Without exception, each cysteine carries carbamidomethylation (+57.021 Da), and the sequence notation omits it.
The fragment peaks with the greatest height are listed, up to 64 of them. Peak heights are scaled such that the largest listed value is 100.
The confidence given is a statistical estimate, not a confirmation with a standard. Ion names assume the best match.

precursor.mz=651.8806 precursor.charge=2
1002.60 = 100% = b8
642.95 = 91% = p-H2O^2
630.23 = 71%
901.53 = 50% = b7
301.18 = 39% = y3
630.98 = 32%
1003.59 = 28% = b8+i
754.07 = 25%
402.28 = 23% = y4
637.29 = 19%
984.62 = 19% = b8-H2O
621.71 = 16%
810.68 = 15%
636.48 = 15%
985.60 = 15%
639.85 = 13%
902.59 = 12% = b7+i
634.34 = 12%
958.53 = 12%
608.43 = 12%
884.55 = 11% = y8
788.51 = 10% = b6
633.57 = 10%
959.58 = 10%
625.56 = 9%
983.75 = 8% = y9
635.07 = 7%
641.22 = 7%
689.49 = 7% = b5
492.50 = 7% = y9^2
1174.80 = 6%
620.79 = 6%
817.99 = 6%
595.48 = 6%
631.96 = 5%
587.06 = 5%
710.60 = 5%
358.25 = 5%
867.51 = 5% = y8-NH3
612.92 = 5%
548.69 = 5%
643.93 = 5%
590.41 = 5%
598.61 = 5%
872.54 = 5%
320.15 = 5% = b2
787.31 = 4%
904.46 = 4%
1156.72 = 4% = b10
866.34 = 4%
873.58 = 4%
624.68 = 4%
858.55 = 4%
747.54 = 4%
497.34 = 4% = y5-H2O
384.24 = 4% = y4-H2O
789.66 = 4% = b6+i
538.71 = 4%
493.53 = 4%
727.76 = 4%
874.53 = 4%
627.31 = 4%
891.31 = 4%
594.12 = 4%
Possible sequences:
* [+43.0058]-YIVNRVLTPGK 0.90
PTMs: carbamylation on the N-terminus | Monoisotopic mass: 1301.7456 Da | Bonds covered: 7 of 10 | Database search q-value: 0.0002 | Protein's organism: Bacillus subtilis | Observed mass: 1301.747 Da | Order taken from the database: Y1-I2, N4-R5, P9-G10

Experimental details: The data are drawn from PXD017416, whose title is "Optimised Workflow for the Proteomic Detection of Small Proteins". This one is from Bacillus subtilis subsp. subtilis str. 168. Conditions of this sample: strain: 168 trp+; material: cells; extract: Lys-C digest; method: LTQ Orbitrap Elite, CID. The peptide ions were fragmented by CID. Fragment m/z values are accurate only to about 0.5.